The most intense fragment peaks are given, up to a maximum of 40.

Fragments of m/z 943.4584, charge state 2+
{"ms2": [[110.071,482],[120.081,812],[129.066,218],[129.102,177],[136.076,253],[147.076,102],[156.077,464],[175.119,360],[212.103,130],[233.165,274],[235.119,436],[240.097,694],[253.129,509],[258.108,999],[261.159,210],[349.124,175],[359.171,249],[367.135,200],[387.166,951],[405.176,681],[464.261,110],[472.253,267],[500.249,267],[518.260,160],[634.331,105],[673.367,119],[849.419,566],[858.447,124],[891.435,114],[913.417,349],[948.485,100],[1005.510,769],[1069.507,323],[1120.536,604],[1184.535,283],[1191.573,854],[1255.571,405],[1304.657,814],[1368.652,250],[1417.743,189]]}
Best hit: EQFILADGVSQSM(+15.99)AAFR (99%)
Modified residues: oxidation on M13
Calculated mass: 1884.9040 Da
Precursor mass error: -0.9 ppm
Cleavages seen: 9 of 16
Order taken from the database: E1-Q2, G8-V9, S10-M13, A14-F16
Peak labels: 258.108 b2 | 387.166 b3-H2O | 1191.573 y12-CH4SO | 1304.657 y13-CH4SO | 120.081 Imm-F | 1005.510 y10-CH4SO | 240.097 b2-H2O | 405.176 b3 | 1120.536 y11-CH4SO | 849.419 y8-CH4SO | 1255.571 y12 | 175.119 y1 | 913.417 y8 | 1069.507 y10 | 1184.535 y11 | 233.165 internal FI-CO | 500.249 b4-H2O | 1368.652 y13 | 261.159 internal FI | 1417.743 y14-CH4SO | 518.260 b4 | 464.261 y4 | 634.331 y6-CH4SO | 948.485 y9-CH4SO

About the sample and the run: The study covers Spodoptera frugiperda and Trichoplusia ni. Conditions of this sample: strain: Sf21; material: cells; extract: tryptic peptides, high pH reversed-phase prefractionated; method: MaxQuant Andromeda peak list, HCD FTMS. Digestion enzyme: trypsin. Processing: isotope clusters collapsed and converted to charge 1; other peaks left as measured.